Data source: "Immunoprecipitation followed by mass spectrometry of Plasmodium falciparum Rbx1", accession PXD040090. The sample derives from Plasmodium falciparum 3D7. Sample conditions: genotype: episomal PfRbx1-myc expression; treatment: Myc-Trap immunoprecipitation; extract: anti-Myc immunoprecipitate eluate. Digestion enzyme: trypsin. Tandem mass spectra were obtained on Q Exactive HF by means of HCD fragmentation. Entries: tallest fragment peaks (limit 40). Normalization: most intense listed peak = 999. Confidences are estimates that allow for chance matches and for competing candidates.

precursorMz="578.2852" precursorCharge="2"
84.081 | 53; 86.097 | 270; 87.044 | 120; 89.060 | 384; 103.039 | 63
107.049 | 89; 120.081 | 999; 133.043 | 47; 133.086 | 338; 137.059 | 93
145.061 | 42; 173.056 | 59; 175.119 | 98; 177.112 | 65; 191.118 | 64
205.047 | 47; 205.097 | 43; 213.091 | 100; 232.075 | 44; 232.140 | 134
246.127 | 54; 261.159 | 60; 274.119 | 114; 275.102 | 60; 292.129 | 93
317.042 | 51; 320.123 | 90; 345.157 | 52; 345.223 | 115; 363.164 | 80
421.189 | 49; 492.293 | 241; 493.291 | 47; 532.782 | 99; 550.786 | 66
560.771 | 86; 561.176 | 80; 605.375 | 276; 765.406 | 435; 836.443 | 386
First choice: N[+0.9840]GFAC[+57.0215]LFLGR
Reliability: 98%
Chemical formula: C52H78N14O14S
Theoretical neutral mass: 1154.5543 Da
Mass error: +1.4 ppm
Matched intensity: 65%
Backbone bonds with an ion: 8 of 9
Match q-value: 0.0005
Source protein: Chloroquine resistance transporter (CRT, Q8IBZ9)
Marked peaks: imm(F) at 120.081, y6 at 765.406, y7 at 836.443, y5 at 605.375, imm(L/I) at 86.097, y4 at 492.293, y2 at 232.140, y3 at 345.223, internal C[+57.0215]L at 274.119, y1 at 175.119, a3 at 292.129, b3 at 320.123, internal LF at 261.159, b2 at 173.056, internal C[+57.0215]L-CO at 246.127, internal AC[+57.0215]L at 345.157, internal C[+57.0215]LF at 421.189, imm(C(cam)) at 133.043, internal AC[+57.0215] at 232.075, internal GF at 205.097, a2 at 145.061